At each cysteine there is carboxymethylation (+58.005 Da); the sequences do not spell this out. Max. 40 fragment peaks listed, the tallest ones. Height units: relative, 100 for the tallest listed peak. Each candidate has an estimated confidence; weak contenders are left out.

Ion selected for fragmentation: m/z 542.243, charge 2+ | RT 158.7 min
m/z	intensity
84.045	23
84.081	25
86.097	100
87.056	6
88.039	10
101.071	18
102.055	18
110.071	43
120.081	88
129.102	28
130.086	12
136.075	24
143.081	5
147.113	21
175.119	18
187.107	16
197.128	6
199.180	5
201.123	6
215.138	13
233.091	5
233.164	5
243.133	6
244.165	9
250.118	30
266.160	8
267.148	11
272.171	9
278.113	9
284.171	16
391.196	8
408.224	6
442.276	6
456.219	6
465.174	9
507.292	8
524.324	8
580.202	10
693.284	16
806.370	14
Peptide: NYLIDCER
Conf.: very high
Mods: only the fixed ones
Theoretical neutral mass: 1082.4703 Da
Backbone bonds with an ion: 5 of 7
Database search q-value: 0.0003
Peptide ends: one end was not made by the enzyme
Residues the ladder does not order: N1-Y2, C6-E7
Labelled peaks: y1 +R at 175.119, y3 +CE at 465.174, y4 +D at 580.202, y5 +I at 693.284, y6 +L at 806.370, b2 +NY at 278.113, b3 +L at 391.196, a1 at 87.056, a2 at 250.118, imm(E-H2O) at 84.045, imm(L/I) at 86.097, imm(D) at 88.039, imm(E) at 102.055, imm(Y) at 136.075

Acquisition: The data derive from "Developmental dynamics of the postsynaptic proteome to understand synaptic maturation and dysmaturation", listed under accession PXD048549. Species listed for the study: Callithrix jacchus and Mus musculus. Sample conditions: health: normal; time: adult; extract: postsynaptic density fraction. Digestion enzyme: trypsin. Fragmentation: HCD; instrument: Q Exactive HF-X.